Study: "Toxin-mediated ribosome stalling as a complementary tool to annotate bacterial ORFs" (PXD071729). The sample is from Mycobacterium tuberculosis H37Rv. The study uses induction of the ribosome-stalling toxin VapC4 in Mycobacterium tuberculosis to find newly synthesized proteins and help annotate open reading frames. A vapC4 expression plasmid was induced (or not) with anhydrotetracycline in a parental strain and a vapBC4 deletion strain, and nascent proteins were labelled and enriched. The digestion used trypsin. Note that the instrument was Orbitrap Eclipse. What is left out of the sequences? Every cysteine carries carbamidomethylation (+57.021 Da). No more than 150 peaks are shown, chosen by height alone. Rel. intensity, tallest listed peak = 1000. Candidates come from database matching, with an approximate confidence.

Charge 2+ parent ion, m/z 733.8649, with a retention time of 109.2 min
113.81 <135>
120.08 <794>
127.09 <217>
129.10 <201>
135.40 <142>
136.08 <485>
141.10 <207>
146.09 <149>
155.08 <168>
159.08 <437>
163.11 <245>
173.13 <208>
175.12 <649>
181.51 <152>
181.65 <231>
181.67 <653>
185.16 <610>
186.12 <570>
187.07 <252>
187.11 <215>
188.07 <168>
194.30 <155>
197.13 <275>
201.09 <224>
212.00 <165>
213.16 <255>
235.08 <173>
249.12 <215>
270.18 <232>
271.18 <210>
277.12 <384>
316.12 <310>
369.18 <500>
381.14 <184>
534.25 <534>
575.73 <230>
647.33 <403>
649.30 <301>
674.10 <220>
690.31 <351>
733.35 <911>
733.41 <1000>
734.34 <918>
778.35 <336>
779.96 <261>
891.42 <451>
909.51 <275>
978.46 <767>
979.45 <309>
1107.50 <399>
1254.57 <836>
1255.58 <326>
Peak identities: y1 +R 175.12, y5 649.30, y6 +E 778.35, y7 +I 891.42, y8 +S 978.46, y9 +E 1107.50, y10 +F 1254.57, b2 +LV 213.16, a2 185.16, F immonium 120.08, y10 M+1 1255.58
ID: LVFESIEDMLDR [near certain]
Mods: none
Calculated mass: 1465.7123 Da
Bond coverage: 7 of 11
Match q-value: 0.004
From protein: Glutamate synthase [NADPH] large chain (gltB, P96218)
Precursor neutral mass: 1465.715 Da
Residues the ladder does not order: L1-V2, D8-D11